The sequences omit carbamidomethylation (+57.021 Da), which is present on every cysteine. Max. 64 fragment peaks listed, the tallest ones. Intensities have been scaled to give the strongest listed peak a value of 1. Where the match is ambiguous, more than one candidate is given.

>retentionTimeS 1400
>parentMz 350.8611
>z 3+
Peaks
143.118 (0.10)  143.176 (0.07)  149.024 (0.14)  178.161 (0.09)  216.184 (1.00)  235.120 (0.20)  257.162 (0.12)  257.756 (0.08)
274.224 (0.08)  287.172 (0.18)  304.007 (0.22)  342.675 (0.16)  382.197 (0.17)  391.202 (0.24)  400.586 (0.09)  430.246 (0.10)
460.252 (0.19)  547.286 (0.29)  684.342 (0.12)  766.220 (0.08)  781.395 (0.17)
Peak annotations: a2 at 143.12, y6^2 at 342.68, y7-H2O^2 at 382.20, y7^2 at 391.20, y4 at 460.25, y5 at 547.29, y6 at 684.34, y7 at 781.40
Match: VAVPHSPSTR
Chance of being right: 0.90
Other candidates: none
Elemental formula: C45H75N15O14 | Calculated mass: 1049.5618 Da | Precursor mass error: -0.3 ppm | Bonds covered: 4 of 9 | Source protein: Carboxypeptidase E (cpe, Q6NSM5) | Residues: 413-422 | Taxon: Danio rerio | Order not fixed by the main ion series: V1-V3, P7-R10

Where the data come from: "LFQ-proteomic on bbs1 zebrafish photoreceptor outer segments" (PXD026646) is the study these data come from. Sample origin: Danio rerio. Sample details: material: photoreceptor outer segments (retina); genotype: bbs1 knockout; time: adult, 5 months; extract: sucrose gradient enriched outer segments. Enzyme: trypsin. The spectra come from Q Exactive HF, and fragmentation was by HCD.